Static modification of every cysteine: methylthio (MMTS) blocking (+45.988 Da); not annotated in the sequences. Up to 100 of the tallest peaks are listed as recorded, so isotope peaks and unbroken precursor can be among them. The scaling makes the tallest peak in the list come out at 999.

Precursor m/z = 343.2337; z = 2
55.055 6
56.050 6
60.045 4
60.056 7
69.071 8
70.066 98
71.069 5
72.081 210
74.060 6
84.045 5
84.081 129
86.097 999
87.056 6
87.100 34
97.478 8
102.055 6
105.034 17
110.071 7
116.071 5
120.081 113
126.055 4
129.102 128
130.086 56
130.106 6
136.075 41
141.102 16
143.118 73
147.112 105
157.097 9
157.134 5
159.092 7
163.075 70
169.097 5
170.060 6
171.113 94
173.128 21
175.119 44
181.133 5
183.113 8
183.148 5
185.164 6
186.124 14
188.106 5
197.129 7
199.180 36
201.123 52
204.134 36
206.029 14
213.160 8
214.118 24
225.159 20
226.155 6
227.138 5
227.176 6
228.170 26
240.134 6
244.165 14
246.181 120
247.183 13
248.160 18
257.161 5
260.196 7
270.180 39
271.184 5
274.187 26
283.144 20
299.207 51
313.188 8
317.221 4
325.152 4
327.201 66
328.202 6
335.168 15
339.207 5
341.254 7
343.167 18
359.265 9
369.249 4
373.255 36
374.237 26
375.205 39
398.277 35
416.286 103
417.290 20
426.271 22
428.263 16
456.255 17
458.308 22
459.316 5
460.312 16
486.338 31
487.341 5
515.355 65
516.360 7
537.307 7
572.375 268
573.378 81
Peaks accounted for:
72.081 → immonium V
84.081 → immonium K-NH3
86.097 → immonium L/I
87.100 → immonium L/I 13C
129.102 → y1-H2O
130.086 → y1-NH3
130.106 → y1-H2O 13C
143.118 → a2
147.112 → y1
157.097 → int(GV)
171.113 → b2
185.164 → int(IV-CO)
213.160 → int(IV)
214.118 → int(GVG)
228.170 → y2-H2O
246.181 → y2
247.183 → y2 13C
270.180 → b3
271.184 → b3 13C
299.207 → a4
327.201 → b4
328.202 → b4 13C
341.254 → y3-H2O
359.265 → y3
369.249 → int(VGIV)
398.277 → y4-H2O
416.286 → y4
417.290 → y4 13C
515.355 → y5
516.360 → y5 13C
572.375 → y6
573.378 → y6 13C
Potential peptides: {"LGVGIVK": "high"}
PTMs: none | Matched intensity: 71% | Cleavages seen: 6 of 6 | Species: Saccharomyces cerevisiae | Precursor neutral mass: 684.453 Da

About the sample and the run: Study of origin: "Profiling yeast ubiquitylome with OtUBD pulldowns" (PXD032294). The analysed material came from Saccharomyces cerevisiae. Experimental condition: material: whole cell lysate, affinity pulldown eluate; medium: YPD; time: mid-exponential phase. Digested with trypsin. Data were collected on Q Exactive.